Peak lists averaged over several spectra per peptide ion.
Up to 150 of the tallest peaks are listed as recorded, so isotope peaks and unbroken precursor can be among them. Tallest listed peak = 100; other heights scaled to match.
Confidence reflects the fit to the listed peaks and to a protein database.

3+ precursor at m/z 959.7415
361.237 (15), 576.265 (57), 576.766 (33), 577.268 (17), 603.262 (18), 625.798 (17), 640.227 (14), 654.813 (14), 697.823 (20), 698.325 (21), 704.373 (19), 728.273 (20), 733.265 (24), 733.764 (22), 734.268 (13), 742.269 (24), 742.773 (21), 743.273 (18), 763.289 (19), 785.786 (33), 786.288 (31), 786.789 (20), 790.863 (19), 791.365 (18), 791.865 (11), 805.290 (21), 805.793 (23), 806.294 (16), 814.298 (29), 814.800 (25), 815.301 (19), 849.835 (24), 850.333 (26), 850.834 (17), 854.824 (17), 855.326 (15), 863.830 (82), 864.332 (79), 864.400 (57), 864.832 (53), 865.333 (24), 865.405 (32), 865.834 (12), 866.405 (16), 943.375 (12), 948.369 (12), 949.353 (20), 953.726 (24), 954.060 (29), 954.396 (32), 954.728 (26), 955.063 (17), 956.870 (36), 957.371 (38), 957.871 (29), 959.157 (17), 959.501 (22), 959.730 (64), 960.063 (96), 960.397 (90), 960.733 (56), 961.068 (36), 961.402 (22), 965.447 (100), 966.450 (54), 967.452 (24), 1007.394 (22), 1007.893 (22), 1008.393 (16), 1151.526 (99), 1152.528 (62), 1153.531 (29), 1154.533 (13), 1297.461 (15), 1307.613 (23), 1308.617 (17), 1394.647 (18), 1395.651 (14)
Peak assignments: 361.237 y3, 704.373 y6, 864.400 y7, 965.447 y8, 1151.526 y9, 576.265 y9++, 625.798 y10++, 1307.613 y11, 1394.647 y12, 697.823 y12++, 790.863 y13++, 603.262 b4, 763.289 b5, 949.353 b7, 1297.461 b10, 742.269 b11++, 785.786 b12++, 814.298 b13++, 863.830 b14++, 956.870 b15++, 1007.394 b16++, 640.227 b10-H2O++, 733.265 b11-H2O++, 805.290 b13-H2O++, 854.824 b14-H2O++, 953.726 precursor-H2O+++, 959.730 precursor+++, 576.766 y9++ M+1, 577.268 y9++ M+2, 698.325 y12++ M+1, 733.764 b11-H2O++ M+1, 734.268 b11-H2O++ M+2, 742.773 b11++ M+1, 743.273 b11++ M+2, 786.288 b12++ M+1, 786.789 b12++ M+2, 791.365 y13++ M+1, 791.865 y13++ M+2, 805.793 b13-H2O++ M+1, 806.294 b13-H2O++ M+2, 814.800 b13++ M+1, 815.301 b13++ M+2, 855.326 b14-H2O++ M+1, 864.332 b14++ M+1, 864.832 b14++ M+2, 865.333 b14++ M+3, 865.405 y7 M+1, 866.405 y7 M+2, 954.060 precursor-H2O+++ M+1, 954.396 precursor-H2O+++ M+2, 954.728 precursor-H2O+++ M+3, 957.371 b15++ M+1, 957.871 b15++ M+2, 960.063 precursor+++ M+1, 960.397 precursor+++ M+2, 960.733 precursor+++ M+3, 966.450 y8 M+1, 967.452 y8 M+2, 1007.893 b16++ M+1, 1008.393 b16++ M+2, 1152.528 y9 M+1, 1153.531 y9 M+2, 1154.533 y9 M+3, 1308.617 y11 M+1, 1395.651 y12 M+1
Likeliest peptide: KQC(cam)WC(cam)GEC(cam)TSWSGVWTC(cam)DDLLTK [99%]
PTMs: carbamidomethylation on C3, carbamidomethylation on C5, carbamidomethylation on C8 and carbamidomethylation on C17; Bonds covered: 12 of 22

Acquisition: The biological source of the sample is Zea mays. The data were collected using CID fragmentation.